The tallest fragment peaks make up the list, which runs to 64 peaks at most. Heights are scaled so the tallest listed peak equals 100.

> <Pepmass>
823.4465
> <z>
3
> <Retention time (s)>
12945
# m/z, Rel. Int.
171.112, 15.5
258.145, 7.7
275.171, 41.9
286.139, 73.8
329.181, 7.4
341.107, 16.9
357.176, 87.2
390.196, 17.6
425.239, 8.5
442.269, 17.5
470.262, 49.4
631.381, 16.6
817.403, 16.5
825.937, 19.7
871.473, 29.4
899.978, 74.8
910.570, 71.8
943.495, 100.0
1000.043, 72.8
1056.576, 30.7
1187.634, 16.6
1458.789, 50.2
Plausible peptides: {"GLDALLSGPSVSALEEQAVKIDQK": "almost certain, 99%"}
Chemical formula: C107H182N28O38 | Precursor mass error: +0.3 ppm | Backbone bonds with an ion: 12 of 23 | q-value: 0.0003 | Protein's organism: Pseudomonas putida | Neutral mass: 2467.318 Da
Peak annotations: 171.112 = b2, 258.145 = a3, 275.171 = y2, 286.139 = b3, 329.181 = a4, 357.176 = b4, 390.196 = y3, 442.269 = a5, 470.262 = b5, 631.381 = y5, 871.473 = y16²⁺, 899.978 = y17²⁺, 943.495 = y18²⁺, 1000.043 = y19²⁺, 1056.576 = y20²⁺, 1187.634 = y10, 1458.789 = y13

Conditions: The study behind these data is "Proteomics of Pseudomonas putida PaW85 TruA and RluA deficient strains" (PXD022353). The specimen is from Pseudomonas putida KT2440. Sample details: strain: PaW85 (KT2440 isogenic); material: whole cells; genotype: truA deletion; medium: M9 glucose + casamino acids; time: mid-log phase. Digestion: trypsin. MS/MS acquired on LTQ Orbitrap XL.